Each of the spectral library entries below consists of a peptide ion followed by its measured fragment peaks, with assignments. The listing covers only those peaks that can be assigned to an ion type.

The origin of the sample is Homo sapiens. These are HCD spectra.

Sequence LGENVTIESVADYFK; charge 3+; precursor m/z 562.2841
120.081 189 imm. F
129.102 259 y1-H2O
130.086 159 y1-NH3
136.075 358 imm. Y
147.112 206 y1
171.113 104 b2
187.071 91 internal-GE
187.143 282 internal-TI-CO
215.138 215 internal-TI
243.134 99 internal-IE
294.180 344 y2
301.115 161 internal-GEN
350.133 180 internal-ADY
414.197 203 b4
457.244 428 y3
496.243 109 b5-NH3
513.264 219 b5
572.267 278 y4
596.302 456 b6-H2O
614.311 152 b6
643.305 999 y5
709.383 110 b7-H2O
742.375 219 y6
829.406 394 y7
940.446 159 y8-H2O
958.441 181 y8
Chance of being right: 99%

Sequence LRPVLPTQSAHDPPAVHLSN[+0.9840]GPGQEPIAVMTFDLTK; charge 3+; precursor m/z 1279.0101
248.162 59 y2
253.168 74 b2-NH3
270.195 44 b2
361.248 70 y3
476.276 58 y4
502.279 40 internal-PPAVH
579.401 43 b5
623.345 46 y5
658.361 79 b12^2+
724.392 71 y6
840.473 63 b16^2+
855.432 94 y7
909.001 90 b17^2+
954.501 41 y8
965.540 77 b18^2+
966.044 101 b18^2+ 13C
1025.542 48 y9
1066.575 246 b20^2+
1078.547 63 y20^2+
1095.089 42 b21^2+
1200.693 47 b11
1235.682 115 y11
1236.679 120 y11 13C
1260.665 583 y24^2+
1273.008 70 precursor-H2O^3+
1300.675 83 b25^2+
1315.722 999 b12
1703.882 131 y16
1905.948 46 y18
Chance of being right: 99%

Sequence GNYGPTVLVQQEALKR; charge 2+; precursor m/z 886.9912
136.077 153 imm. Y
172.072 131 b2
175.120 308 y1
201.124 128 internal-TV
298.178 87 internal-PTV
303.217 94 y2
375.129 131 b4-NH3
487.337 106 y4
616.384 104 y5
671.310 91 b7-H2O
672.301 126 b7-NH3
691.413 723 y12^2+
719.923 656 y13^2+
744.448 99 y6
801.458 344 y14^2+
801.960 373 y14^2+ 13C
872.495 585 y7
971.569 717 y8
1084.647 999 y9
1183.704 127 y10
1381.801 319 y12
Chance of being right: 99%